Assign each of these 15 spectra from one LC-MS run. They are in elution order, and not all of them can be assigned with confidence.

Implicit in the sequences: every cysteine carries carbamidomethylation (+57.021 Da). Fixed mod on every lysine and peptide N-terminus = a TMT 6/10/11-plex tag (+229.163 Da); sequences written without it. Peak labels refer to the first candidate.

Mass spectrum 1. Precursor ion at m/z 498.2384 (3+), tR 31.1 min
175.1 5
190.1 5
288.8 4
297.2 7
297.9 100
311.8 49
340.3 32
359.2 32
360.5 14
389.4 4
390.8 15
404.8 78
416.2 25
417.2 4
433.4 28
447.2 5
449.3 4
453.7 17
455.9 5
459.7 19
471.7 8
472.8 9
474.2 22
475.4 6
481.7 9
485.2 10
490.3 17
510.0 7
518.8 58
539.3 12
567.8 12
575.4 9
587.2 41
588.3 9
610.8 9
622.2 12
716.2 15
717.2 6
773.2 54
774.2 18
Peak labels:
175.1  y1
311.8  b4-H3PO4^2
340.3  b5-H3PO4^2
359.2  y3
360.5  b4^2
389.4  b5^2
404.8  b6-H3PO4^2
416.2  b2
417.2  b2 iso1
453.7  b6^2
455.9  y8^2
474.2  y4
475.4  y4 iso1
485.2  b3-H3PO4
490.3  y9-H3PO4^2
510.0  b7^2
518.8  b8-H3PO4^2
539.3  y9^2
567.8  b8^2
575.4  b9-H3PO4^2
587.2  y5
588.3  y5 iso1
610.8  b10-H3PO4^2
622.2  b4-H3PO4
716.2  y6
717.2  y6 iso1
773.2  y7
774.2  y7 iso1
Likeliest peptide: ADS[Phospho]HGELDLAR
Confidence: 99%
Modified residues: phosphorylation on S3; Calculated mass: 1491.6922 Da

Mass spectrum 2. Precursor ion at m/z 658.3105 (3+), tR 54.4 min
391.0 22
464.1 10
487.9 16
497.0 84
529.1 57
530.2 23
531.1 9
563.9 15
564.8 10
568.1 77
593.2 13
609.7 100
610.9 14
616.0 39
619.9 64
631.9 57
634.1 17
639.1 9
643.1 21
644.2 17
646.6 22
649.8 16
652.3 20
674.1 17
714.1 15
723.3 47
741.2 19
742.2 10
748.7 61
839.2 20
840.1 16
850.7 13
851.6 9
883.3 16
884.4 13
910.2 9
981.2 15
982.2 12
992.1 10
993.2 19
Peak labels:
497.0  y8^2
529.1  y4
530.2  y4 iso1
568.1  y10^2
593.2  b3-H2O
643.1  y5
652.3  parent-H2O^3
723.3  b11^2 or y13-H3PO4^2
741.2  b5-H3PO4
742.2  b5-H3PO4 iso1
839.2  b5
850.7  b14-H3PO4^2
883.3  b7-H3PO4
910.2  b6
981.2  b7
982.2  b7 iso1
992.1  y8
Likeliest peptide: SLT[Phospho]LDAAPDHNPPCR
Confidence: 55%
Runners-up: S[Phospho]LTLDAAPDHNPPCR (prob. 45%)
These differ only in where the modification sits.
From protein: Next to BRCA1 gene 1 protein (Nbr1, P97432); Taxon: Mus musculus

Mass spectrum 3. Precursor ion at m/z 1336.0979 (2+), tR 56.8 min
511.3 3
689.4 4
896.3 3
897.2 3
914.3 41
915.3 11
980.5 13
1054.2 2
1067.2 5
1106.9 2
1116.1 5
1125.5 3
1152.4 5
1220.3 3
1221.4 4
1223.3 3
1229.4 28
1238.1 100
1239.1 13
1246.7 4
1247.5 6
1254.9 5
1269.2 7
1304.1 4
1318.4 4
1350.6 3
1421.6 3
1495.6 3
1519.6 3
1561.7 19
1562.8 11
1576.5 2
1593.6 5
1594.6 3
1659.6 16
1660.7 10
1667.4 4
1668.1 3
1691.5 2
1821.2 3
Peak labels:
511.3  b3
689.4  y6
896.3  y8-H2O
914.3  y8
915.3  y8 iso1
980.5  b7
1054.2  y10-H3PO4
1125.5  y11-H3PO4
1221.4  b10-H3PO4
1223.3  y11
1350.6  b11-H3PO4
1576.5  b13
1593.6  y15-H3PO4
1594.6  y15-H3PO4 iso1
1659.6  b14-H3PO4
1660.7  b14-H3PO4 iso1
1691.5  y15
Likeliest peptide: LPAPQEDTAS[Phospho]EAGT[Phospho]PQGEVQTR
Confidence: 65%
Runners-up: LPAPQEDT[Phospho]ASEAGT[Phospho]PQGEVQTR (prob. 20%)
These differ only in where the modification sits.
From protein: RNA-binding protein Raly (Raly, Q64012); Taxon: Mus musculus

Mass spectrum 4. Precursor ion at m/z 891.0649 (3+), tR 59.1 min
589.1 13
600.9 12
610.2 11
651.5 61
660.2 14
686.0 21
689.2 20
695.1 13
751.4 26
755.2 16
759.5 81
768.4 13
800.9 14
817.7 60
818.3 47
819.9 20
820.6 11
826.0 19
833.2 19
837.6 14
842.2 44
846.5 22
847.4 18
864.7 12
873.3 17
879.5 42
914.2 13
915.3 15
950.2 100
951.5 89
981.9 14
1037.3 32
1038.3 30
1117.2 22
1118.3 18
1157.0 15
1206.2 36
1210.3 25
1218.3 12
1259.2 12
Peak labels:
589.1  y5
689.2  a4
755.2  y7-H3PO4
759.5  b12-H2O^2
768.4  b12^2
817.7  b13^2
950.2  y8
1037.3  y9
1117.2  b8
1118.3  b8 iso1
1157.0  y21^2
1218.3  b9
Likeliest peptide: ENDEEEAATTSEVSPPS[Phospho]PMVSR
Confidence: 80%
Runners-up: ENDEEEAATTSEVSPPSPMVS[Phospho]R (prob. 5%)
These differ only in where the modification sits.
From protein: M.musculus p12 GAG gene homologue (Q61590); Taxon: Mus musculus

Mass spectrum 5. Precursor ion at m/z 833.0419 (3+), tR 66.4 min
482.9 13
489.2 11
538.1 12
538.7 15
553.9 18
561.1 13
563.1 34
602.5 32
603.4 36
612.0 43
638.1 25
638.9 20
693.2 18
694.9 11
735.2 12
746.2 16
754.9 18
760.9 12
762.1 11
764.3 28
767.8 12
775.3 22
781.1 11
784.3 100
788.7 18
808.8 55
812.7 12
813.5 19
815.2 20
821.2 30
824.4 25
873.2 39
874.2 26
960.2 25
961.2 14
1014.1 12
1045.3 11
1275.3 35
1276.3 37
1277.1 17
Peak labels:
561.1  y4
563.1  b7-H3PO4^2
612.0  b7^2
638.1  y11^2
694.9  b9-H2O^2
784.3  y13-H2O^2
812.7  b11^2 or b12-H3PO4^2
873.2  y7
874.2  y7 iso1
960.2  y8
961.2  y8 iso1
1275.3  y11
Likeliest peptide: RYSYLT[Phospho]EPSMSPQSPCER
Confidence: 25%
Runners-up: RYS[Phospho]YLTEPSMSPQSPCER (prob. 15%); RYSY[Phospho]LTEPSMSPQSPCER (prob. 10%)
These differ only in where the modification sits.

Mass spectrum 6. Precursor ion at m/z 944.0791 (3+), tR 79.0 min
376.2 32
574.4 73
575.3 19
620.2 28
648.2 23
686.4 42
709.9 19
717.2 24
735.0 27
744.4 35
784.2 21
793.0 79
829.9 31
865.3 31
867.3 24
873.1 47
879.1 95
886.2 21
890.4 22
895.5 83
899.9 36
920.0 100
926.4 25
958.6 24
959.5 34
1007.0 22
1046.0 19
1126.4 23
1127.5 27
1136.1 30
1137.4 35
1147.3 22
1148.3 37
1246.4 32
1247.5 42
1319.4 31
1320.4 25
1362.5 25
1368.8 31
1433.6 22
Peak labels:
376.2  y1
574.4  b8^2
620.2  y3
686.4  y10-H3PO4^2
717.2  b11^2
735.0  y10^2
784.2  y11-NH3^2 or y11-H2O^2
793.0  y11^2
899.9  y14-H3PO4^2
1147.3  b8
1246.4  b9
Likeliest peptide: NVVNYDNVVDAGS[Phospho]ET[Phospho]DEEDK
Confidence: 90%
Modified residues: phosphorylation on S13 and phosphorylation on T15; Calculated mass: 2829.2037 Da; From protein: Zinc finger E-box-binding homeobox 2 (Zeb2, Q9R0G7); Taxon: Mus musculus

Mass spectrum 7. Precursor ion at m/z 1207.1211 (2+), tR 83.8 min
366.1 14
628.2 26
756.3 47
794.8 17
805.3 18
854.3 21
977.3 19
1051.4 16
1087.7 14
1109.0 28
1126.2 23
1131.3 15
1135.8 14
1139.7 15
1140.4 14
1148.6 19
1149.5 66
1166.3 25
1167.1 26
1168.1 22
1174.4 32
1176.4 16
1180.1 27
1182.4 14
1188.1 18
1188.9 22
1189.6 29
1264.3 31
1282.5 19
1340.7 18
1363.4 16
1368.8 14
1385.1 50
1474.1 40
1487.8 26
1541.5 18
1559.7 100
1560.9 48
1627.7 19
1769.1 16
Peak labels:
628.2  b4-H3PO4
756.3  b5-H3PO4
805.3  y5
854.3  b5
977.3  y7
1051.4  b8-H3PO4
1149.5  y9 or b8
1264.3  b9 or y10
1559.7  y13
1560.9  y13 iso1
Likeliest peptide: S[Phospho]LSEQPVVDTATATEQAK
Confidence: 45%
Runners-up: SLS[Phospho]EQPVVDTATATEQAK (prob. 45%)
These differ only in where the modification sits.
From protein: Negative elongation factor E (Nelfe, P19426); Taxon: Mus musculus

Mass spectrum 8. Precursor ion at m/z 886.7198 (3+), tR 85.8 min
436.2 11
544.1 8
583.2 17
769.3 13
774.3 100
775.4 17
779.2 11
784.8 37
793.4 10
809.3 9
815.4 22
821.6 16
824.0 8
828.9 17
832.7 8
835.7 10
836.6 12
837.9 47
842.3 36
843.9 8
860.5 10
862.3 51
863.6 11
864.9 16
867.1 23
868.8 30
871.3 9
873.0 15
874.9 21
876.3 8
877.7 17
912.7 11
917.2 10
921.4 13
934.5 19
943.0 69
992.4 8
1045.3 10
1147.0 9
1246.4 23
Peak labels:
436.2  y3
544.1  b8^2
583.2  y4
774.3  b5
775.4  b5 iso1
779.2  y6
871.3  b6
943.0  y16^2
992.4  y17^2
Likeliest peptide: NTETVPSQNNSGSS[Phospho]S[Phospho]PVFNFR
Confidence: 30%
Runners-up: NTETVPSQNNSGS[Phospho]SS[Phospho]PVFNFR (prob. 25%); NTETVPSQNNS[Phospho]GSSS[Phospho]PVFNFR (prob. 15%); NTETVPS[Phospho]QNNSGSSS[Phospho]PVFNFR (prob. 5%)
These differ only in where the modification sits.

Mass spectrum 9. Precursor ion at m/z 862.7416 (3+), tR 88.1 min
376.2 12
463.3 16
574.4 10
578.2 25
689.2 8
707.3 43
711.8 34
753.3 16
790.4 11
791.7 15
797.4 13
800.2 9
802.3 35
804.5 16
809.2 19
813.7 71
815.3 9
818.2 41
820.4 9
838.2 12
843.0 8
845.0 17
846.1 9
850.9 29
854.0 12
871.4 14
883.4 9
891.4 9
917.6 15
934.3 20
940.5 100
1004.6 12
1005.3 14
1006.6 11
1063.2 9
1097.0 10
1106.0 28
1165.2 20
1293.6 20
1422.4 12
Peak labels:
376.2  y1
463.3  y2
578.2  y3
689.2  y4-H2O
707.3  y4
711.8  b10^2 or y10^2
753.3  b11-H2O^2
802.3  b5
809.2  y12^2
818.2  b12-H2O^2
820.4  y5
871.4  b6-H3PO4
891.4  b14-H3PO4^2
934.3  y6
940.5  b14^2
1005.3  b15^2
1097.0  b17-H2O^2
1106.0  b17^2
1165.2  b8
1293.6  y9 or b9
1422.4  b10
Likeliest peptide: SWANNS[Phospho]PVQETENLEDSK
Confidence: 98%
Modified residues: phosphorylation on S6; Calculated mass: 2585.2052 Da; From protein: tRNA-specific adenosine deaminase 1 (Adat1, Q9JHI2); Taxon: Mus musculus

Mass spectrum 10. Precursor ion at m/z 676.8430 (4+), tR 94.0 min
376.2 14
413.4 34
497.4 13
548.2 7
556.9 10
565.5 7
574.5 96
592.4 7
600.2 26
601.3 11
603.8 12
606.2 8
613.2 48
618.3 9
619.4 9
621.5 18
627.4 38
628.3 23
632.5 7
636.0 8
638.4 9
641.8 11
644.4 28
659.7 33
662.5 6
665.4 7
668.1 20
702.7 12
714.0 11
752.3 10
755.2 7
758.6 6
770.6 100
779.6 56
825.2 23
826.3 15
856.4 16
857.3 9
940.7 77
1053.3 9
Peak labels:
413.4  y7^2
497.4  y9^2
574.5  y11^2
600.2  y5
601.3  y5 iso1
636.0  b9^2
714.0  b11-H2O^2
752.3  b5-H2O
770.6  b5 or b12-H2O^2
779.6  b12^2
825.2  y7
826.3  y7 iso1
856.4  b14^2
940.7  b16^2
1053.3  b18^2 or b7-NH3
Likeliest peptide: LSRPSY[Phospho]GSISSLPGPAPQPAPCR
Confidence: 30%
Runners-up: LSRPSYGSISS[Phospho]LPGPAPQPAPCR (prob. 20%); LSRPSYGSIS[Phospho]SLPGPAPQPAPCR (prob. 15%); LSRPSYGS[Phospho]ISSLPGPAPQPAPCR (prob. 15%)
These differ only in where the modification sits.

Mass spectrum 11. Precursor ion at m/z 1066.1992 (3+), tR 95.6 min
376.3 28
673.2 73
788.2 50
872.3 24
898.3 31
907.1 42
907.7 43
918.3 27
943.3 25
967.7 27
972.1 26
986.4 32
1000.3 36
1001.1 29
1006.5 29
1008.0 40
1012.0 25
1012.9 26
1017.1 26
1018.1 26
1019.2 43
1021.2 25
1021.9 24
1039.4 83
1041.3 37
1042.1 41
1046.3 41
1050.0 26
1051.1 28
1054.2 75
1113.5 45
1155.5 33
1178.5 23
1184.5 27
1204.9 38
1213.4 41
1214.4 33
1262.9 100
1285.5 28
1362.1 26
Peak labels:
376.3  y1
673.2  y4
788.2  y5
872.3  b8
907.7  y14^2
943.3  b9
1000.3  b10
1006.5  b20^2
1042.1  y17^2
1050.0  y18-H3PO4^2
1113.5  b11
1178.5  y21-H3PO4^2
1184.5  b12
1204.9  b23^2
1213.4  b24-H3PO4^2
1262.9  y22^2 or b24^2
1285.5  b13
1362.1  b27-H3PO4^2
Likeliest peptide: AAAASAAEAGIATPGTEGERDS[Phospho]DDALLK
Confidence: 75%
Runners-up: AAAASAAEAGIATPGT[Phospho]EGERDSDDALLK (prob. 15%); AAAASAAEAGIAT[Phospho]PGTEGERDSDDALLK (prob. 10%)
These differ only in where the modification sits.

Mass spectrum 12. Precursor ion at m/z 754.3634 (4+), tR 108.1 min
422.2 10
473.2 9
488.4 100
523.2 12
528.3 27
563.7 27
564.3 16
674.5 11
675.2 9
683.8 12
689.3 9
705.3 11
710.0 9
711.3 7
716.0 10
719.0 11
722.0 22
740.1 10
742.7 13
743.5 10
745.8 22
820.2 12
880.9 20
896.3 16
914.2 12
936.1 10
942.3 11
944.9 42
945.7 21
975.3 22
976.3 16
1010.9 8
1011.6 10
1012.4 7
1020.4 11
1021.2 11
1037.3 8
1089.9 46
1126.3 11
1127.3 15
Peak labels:
488.4  y9^2
896.3  y17^2
942.3  b8
944.9  y18^2
975.3  y9
976.3  y9 iso1
1011.6  b19-H2O^2
1020.4  b19^2 or b20-H3PO4^2
Likeliest peptide: AGSGEDPVLAPSGT[Phospho]PPPSIPPDETFGGR
Confidence: 30%
Runners-up: AGSGEDPVLAPSGTPPPS[Phospho]IPPDETFGGR (prob. 15%); AGSGEDPVLAPS[Phospho]GTPPPSIPPDETFGGR (prob. 10%)
These differ only in where the modification sits.

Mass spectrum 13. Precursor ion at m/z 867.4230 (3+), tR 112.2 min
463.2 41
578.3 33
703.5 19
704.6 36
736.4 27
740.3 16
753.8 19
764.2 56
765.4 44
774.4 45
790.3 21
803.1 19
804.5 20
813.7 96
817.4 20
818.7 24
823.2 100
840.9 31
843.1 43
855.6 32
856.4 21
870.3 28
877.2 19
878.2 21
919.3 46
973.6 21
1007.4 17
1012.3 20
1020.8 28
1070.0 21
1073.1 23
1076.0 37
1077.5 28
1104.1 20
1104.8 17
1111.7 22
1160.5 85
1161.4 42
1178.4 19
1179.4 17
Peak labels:
463.2  y2
578.3  y3
764.2  y4
813.7  b14-H3PO4^2
870.3  y13^2 or b15-H3PO4^2
877.2  y5
919.3  b15^2
1012.3  b16^2
1020.8  b17-H3PO4^2
1077.5  y7
1104.1  b18-H2O^2
1178.4  y8
1179.4  y8 iso1
Likeliest peptide: SMPTSQSHGS[Phospho]LTAELWDSK
Confidence: 35%
Runners-up: SMPTSQS[Phospho]HGSLTAELWDSK (prob. 25%); SMPTSQSHGSLT[Phospho]AELWDSK (prob. 10%); SMPTS[Phospho]QSHGSLTAELWDSK (prob. 5%)
These differ only in where the modification sits.
From protein: Protein PRRC2C (Prrc2c, Q3TLH4); Taxon: Mus musculus

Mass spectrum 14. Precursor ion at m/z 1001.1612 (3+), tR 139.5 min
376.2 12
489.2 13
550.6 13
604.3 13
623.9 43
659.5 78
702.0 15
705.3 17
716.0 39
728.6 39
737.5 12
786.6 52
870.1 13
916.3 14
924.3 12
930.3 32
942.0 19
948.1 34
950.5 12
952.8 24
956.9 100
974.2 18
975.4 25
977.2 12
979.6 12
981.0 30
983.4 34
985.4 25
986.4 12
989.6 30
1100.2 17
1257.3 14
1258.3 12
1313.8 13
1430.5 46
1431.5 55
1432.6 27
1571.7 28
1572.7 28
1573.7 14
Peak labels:
376.2  y1
489.2  y2
550.6  b7^2
604.3  y3
623.9  b8^2
659.5  b9^2
705.3  y4
716.0  b10^2
737.5  y12-H3PO4^2 or y11^2
786.6  y12^2
916.3  b14^2
956.9  b15-H2O^2 or b15-NH3^2
985.4  y6 or b6
1100.2  b18-H3PO4^2
1257.3  b20^2
1313.8  b21^2
1430.5  b10
1571.7  y12
1572.7  y12 iso1
Likeliest peptide: HNLFEDNM[Oxidation]ALPSESVSS[Phospho]LTDLK
Confidence: 50%
Runners-up: HNLFEDNM[Oxidation]ALPSESVS[Phospho]SLTDLK (prob. 40%); HNLFEDNM[Oxidation]ALPSES[Phospho]VSSLTDLK (prob. 5%)
These differ only in where the modification sits.
From protein: Protein Niban 1 (Niban1, Q3UW53); Taxon: Mus musculus

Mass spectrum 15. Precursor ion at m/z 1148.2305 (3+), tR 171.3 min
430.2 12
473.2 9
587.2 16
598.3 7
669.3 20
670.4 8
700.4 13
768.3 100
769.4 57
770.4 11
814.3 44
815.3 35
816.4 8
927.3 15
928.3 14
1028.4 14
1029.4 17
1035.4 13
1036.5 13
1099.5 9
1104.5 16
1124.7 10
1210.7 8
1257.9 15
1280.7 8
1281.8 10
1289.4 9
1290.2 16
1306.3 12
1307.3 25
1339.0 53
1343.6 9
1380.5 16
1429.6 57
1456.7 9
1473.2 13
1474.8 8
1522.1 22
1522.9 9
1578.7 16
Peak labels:
430.2  b2
473.2  y4
587.2  y5
598.3  b4
669.3  b5
670.4  b5 iso1
700.4  y6
768.3  b6
769.4  b6 iso1
814.3  y7
927.3  y8
1028.4  y9
1035.4  b9
1099.5  y10
1124.7  y20^2
1280.7  y23-H2O^2
1289.4  y23^2
1339.0  y25-H3PO4^2
1343.6  y12
Likeliest peptide: TVPAAVPGICFLSGGM[Oxidation]S[Phospho]EEDATLNLNAINR
Confidence: 50%
Runners-up: TVPAAVPGICFLS[Phospho]GGM[Oxidation]SEEDATLNLNAINR (prob. 50%)
These differ only in where the modification sits.
From protein: Fructose-bisphosphate aldolase B (Aldob, Q91Y97); Taxon: Mus musculus

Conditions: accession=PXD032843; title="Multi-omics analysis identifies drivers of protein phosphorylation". Biological source: Mus musculus. Experimental condition: strain: Collaborative Cross strains (mixed in multiplex); material: liver; treatment: fasted 6 hours; extract: Fe-NTA phosphopeptide enrichment; multiplexed samples: male and female mice of 58 Collaborative Cross strains plus pooled reference. Digestion enzyme: trypsin. Fragmentation: CID. Fragment m/z values are accurate only to about 0.5.